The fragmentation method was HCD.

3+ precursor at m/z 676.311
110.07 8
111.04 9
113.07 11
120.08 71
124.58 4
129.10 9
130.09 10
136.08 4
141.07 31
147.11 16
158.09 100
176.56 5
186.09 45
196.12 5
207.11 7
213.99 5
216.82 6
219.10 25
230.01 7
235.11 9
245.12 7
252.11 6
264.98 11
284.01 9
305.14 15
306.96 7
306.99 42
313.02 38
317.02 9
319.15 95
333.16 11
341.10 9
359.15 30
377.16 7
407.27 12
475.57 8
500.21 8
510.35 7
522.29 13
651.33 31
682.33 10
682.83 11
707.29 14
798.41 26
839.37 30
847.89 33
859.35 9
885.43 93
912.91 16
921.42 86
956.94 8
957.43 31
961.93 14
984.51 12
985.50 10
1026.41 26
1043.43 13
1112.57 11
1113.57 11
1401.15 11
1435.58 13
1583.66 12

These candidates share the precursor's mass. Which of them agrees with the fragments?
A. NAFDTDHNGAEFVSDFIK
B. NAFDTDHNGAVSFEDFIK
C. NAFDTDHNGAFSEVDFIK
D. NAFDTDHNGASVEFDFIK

Answer: B

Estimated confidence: 99%
Identified fragments: 110.07 = imm. H; 120.08 = imm. F; 129.10 = y1-H2O; 130.09 = y1-NH3; 147.11 = y1; 158.09 = a2; 186.09 = b2; 207.11 = internal-SF-CO; 235.11 = internal-SF; 252.11 = internal-HN; 333.16 = b3; 407.27 = y3; 522.29 = y4; 651.33 = y5; 682.33 = y12++; 682.83 = y12++ isotope; 798.41 = y6; 839.37 = y15-NH3++; 847.89 = y15++; 885.43 = y7; 912.91 = y16-NH3++; 921.42 = y16++; 956.94 = y17++; 984.51 = y8; 1026.41 = b10-NH3; 1043.43 = b10; 1112.57 = y10; 1113.57 = y10 isotope